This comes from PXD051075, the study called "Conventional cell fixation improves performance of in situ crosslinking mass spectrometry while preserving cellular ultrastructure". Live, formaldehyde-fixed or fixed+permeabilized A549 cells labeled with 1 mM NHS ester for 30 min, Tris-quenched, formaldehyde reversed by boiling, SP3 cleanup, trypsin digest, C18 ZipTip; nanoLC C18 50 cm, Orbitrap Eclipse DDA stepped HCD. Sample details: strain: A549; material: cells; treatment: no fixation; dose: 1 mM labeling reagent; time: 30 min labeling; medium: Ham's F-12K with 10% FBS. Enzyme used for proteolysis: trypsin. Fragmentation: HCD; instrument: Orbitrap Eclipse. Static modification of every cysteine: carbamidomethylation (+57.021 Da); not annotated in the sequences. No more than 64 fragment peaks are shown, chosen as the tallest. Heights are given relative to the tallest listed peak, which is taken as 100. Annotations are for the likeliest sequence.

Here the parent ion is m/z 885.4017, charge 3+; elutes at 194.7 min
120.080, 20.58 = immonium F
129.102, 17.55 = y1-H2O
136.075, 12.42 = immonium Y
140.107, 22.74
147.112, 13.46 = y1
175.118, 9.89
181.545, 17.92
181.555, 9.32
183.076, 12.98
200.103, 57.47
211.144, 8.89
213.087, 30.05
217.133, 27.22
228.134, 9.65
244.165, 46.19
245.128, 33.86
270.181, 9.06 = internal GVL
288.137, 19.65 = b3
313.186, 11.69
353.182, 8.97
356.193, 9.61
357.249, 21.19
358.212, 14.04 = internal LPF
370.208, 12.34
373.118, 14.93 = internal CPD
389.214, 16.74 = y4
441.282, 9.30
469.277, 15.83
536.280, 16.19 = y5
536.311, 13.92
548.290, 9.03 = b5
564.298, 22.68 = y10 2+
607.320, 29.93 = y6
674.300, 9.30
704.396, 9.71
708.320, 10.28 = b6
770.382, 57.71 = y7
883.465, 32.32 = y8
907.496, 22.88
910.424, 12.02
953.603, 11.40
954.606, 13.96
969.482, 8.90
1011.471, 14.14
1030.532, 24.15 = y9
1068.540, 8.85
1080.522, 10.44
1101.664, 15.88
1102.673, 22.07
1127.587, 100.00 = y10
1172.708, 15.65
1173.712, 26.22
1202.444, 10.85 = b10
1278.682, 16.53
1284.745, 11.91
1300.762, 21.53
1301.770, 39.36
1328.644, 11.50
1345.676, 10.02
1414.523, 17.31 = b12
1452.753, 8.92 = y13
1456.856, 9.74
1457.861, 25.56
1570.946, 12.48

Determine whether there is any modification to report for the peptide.
Nope.

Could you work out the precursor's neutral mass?
First m/z − 1.00728, then × 3: 2653.183 Da.

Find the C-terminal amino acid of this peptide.
It is lysine (K).

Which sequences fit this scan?
1. MGVLFCSSCCPDLPFIYAFGGQK [99%]